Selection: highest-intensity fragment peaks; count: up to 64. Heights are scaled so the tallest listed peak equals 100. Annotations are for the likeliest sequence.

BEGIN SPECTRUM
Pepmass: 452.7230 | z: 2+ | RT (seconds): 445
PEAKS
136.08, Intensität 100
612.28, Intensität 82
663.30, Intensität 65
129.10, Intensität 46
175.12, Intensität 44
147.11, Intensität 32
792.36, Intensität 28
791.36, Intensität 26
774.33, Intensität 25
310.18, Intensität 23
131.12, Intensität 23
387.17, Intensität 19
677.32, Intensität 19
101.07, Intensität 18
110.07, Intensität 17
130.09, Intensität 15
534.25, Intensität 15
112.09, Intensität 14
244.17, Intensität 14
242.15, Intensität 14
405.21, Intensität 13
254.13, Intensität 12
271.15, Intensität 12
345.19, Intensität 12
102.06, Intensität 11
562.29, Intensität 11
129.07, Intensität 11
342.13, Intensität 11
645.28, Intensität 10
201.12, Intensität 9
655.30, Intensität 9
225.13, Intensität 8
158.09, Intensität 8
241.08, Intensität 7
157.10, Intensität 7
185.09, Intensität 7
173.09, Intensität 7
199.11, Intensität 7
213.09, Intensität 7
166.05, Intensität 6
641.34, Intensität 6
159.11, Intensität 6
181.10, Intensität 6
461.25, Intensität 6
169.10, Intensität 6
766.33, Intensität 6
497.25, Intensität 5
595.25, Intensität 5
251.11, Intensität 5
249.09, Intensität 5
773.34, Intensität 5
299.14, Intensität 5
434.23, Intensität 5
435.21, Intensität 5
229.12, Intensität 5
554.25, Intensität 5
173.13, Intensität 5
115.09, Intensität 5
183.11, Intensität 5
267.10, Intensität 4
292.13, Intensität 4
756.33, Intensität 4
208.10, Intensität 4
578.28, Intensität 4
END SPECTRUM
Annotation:
  175.12 y1
  405.21 y3
  534.25 y4
  663.30 y5
  791.36 y6
  242.15 b2
  158.09 y1-NH3
  645.28 y5-H2O
  773.34 y6-H2O
  774.33 y6-NH3
  387.17 y6-H2O++
  225.13 b2-NH3
  101.07 imm Q
  102.06 imm E
  112.09 imm R-NH3
Matches:
  IQEETER (0.99)
Formula: C36H61N11O16; Precursor error: +1.8 ppm; Share of listed intensity explained: 31%; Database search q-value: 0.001; Protein: V-type proton ATPase 116 kDa subunit a 3 (TCIRG1, Q13488); Protein's organism: Homo sapiens; Order not shown by the fragments: T5-E6

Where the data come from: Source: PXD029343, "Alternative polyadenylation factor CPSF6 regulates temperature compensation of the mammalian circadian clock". In terms of species, the sample is from Homo sapiens. Recorded for this sample: strain: U-2 OS; material: cells. enzyme=trypsin. MS instrument: Q Exactive HF | fragmentation: HCD.